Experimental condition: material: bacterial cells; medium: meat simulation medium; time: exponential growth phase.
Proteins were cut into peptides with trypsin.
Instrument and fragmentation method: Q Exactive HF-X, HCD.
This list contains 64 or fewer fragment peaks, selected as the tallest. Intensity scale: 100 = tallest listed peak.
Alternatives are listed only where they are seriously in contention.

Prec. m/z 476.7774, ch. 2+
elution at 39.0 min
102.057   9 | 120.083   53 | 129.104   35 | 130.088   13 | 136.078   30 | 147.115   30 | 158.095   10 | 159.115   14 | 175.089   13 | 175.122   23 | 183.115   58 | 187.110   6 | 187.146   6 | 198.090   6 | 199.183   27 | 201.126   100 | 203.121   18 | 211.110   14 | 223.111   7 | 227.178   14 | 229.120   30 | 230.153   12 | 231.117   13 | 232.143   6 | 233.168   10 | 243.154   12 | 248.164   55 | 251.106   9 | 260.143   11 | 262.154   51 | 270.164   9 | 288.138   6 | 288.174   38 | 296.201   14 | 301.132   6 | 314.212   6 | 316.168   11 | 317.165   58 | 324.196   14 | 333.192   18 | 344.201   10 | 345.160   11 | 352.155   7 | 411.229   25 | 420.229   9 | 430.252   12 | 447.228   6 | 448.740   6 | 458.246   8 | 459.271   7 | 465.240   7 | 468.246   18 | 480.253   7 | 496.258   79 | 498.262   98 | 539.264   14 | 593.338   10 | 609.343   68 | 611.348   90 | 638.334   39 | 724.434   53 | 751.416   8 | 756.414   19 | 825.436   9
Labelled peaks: 147.115 = y1; 248.164 = y2; 411.229 = y3; 498.262 = y4; 611.348 = y5; 724.434 = y6; 229.120 = b2; 129.104 = y1-H2O; 130.088 = y1-NH3; 230.153 = y2-H2O; 480.253 = y4-H2O; 593.338 = y5-H2O; 211.110 = b2-H2O; 324.196 = b3-H2O; 102.057 = a1; 201.126 = a2; 314.212 = a3; 352.155 = internal SYT; 465.240 = internal LSYT; 136.078 = Y immonium
Possible peptides:
1. EVILSYTK	99%
PTMs: none
Chemical formula: C44H73N9O14
Precursor error: +13.2 ppm
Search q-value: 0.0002
Order not fixed by the main ion series: E1-V2